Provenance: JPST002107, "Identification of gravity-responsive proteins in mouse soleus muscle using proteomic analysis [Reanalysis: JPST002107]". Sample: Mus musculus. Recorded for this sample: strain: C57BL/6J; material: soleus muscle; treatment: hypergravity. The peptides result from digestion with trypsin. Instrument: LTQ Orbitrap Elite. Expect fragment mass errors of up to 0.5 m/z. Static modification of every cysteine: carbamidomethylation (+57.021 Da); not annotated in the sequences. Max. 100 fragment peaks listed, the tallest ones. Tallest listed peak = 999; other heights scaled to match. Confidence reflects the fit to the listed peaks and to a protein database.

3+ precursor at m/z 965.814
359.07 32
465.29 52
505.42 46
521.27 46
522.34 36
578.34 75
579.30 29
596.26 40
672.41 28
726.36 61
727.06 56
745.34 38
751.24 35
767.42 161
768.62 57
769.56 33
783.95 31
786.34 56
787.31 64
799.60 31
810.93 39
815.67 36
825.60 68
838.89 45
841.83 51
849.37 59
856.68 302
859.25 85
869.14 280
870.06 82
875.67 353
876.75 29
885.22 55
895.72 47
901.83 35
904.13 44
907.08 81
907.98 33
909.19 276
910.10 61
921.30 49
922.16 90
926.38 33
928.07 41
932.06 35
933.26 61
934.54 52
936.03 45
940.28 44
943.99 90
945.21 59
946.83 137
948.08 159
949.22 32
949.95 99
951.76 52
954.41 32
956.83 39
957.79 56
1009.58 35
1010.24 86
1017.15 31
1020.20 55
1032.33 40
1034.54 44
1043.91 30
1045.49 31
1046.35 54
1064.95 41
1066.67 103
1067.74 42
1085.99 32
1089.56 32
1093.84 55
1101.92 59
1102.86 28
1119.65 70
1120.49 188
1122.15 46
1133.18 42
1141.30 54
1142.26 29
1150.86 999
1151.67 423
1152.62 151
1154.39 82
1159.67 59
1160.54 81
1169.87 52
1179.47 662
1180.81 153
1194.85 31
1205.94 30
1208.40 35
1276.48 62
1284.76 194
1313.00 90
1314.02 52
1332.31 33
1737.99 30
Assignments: 1009.58 (y11), 1066.67 (y12 +G), 726.36 (y16^2+), 783.95 (y17^2+ +D), 869.14 (y19^2+ +P(+15.99)G), 1017.15 (y23^2+), 1045.49 (y24^2+ +G), 1150.86 (y26^2+ +PP(+15.99)), 767.42 (y26^3+), 1179.47 (y27^2+ +G), 856.68 (y29^3+ +PI), 1313.00 (y30^2+ +G), 875.67 (y30^3+), 909.19 (y31^3+ +T), 946.83 (y32^3+ +L), 596.26 (b7), 1159.67 (b14), 943.99 (b22^2+), 1119.65 (y13-H2O), 1120.49 (y13-NH3), 521.27 (b6-H2O), 578.34 (b7-H2O), 1160.54 (b27-H2O^2+), 579.30 (b7-H2O isotope), 1067.74 (y12 isotope)
Call: GLTGPIGPP(+15.99)GPAGAP(+15.99)GDKGEAGPSGPP(+15.99)GPTGAR, 65%
Measured neutral mass: 2894.420 Da